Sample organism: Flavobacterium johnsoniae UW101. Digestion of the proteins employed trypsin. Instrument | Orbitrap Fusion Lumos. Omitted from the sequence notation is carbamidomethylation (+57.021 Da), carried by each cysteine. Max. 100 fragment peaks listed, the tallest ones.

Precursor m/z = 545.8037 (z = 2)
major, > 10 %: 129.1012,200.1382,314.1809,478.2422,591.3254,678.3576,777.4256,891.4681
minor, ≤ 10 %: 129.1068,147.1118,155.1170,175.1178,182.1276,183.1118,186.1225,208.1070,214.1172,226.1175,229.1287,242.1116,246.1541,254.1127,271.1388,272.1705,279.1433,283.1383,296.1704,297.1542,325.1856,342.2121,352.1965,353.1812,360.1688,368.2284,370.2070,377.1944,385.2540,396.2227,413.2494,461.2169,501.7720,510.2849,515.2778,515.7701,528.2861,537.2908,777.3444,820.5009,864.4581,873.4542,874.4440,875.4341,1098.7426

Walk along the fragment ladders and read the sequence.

Precursor record: m/z 545.8037 | charge 2+ | neutral mass 1089.593 Da.

From a start of water plus a proton (19.018), the y ions read from the C-terminal end:
y1 175.1178: +156.1000 = R
y2 246.1541: +71.0363 = A
y3 377.1944: +131.0403 = M
y4 478.2422: +101.0478 = T
y5 591.3254: +113.0832 = L/I
y6 678.3576: +87.0322 = S
y7 777.4256: +99.0680 = V
y8 891.4681: +114.0425 = N
Intact peptide (MH+) less the final y ion: 199.13 = perhaps A + K (order unknown)

The b series is read from the N-terminus and starts from a proton (1.007):
b2 200.1382: +199.1309 = perhaps A + K (order unknown)
b3 314.1809: +114.0427 = N
b4 413.2494: +99.0685 = V

Reading, N- to C-terminus: [gap 199.1309]NVSLTMAR (unresolved stretches are given as masses). L is written for L/I.

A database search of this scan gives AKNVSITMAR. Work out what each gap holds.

199.1309 Da is AK, whose residues add up to 199.132.
The whole peptide comes to 1089.596 Da, against 1089.593 measured.

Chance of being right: 99%
Ions assigned:
175.12,y1 +R
246.15,y2 +A
377.19,y3 +M
478.24,y4 +T
591.33,y5 +I
678.36,y6 +S
777.43,y7 +V
891.47,y8 +N
510.28,y9(2+) +K
200.14,b2 +AK
314.18,b3 +N
413.25,b4 +V
229.13,y2-NH3
360.17,y3-NH3
461.22,y4-NH3
873.45,y8-H2O
874.44,y8-NH3
501.77,y9-NH3(2+)
182.13,b2-H2O
183.11,b2-NH3
297.15,b3-NH3
396.22,b4-NH3
385.25,a4
537.29,p-NH3(2+)
186.12,NV-CO internal
214.12,NV internal
342.21,KNV internal